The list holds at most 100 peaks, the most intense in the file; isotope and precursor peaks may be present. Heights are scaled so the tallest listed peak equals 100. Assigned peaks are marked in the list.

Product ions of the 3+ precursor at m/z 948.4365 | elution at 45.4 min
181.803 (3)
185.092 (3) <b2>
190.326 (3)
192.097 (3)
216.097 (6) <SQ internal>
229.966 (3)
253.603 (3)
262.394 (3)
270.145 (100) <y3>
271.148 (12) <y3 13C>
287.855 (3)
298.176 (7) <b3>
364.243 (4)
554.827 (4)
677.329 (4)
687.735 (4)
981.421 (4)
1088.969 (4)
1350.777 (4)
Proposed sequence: SPLYGPDEDSPMKEADEVVDASQLPPG
Confidence: uncertain, 60%
Observed mass: 2842.288 Da

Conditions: This sample is of Thermochaetoides thermophila origin. Sample conditions: material: purified mitochondrial complex I. The protein sample was treated with trypsin for digestion. Instrument = Orbitrap Fusion Lumos; fragmentation = HCD.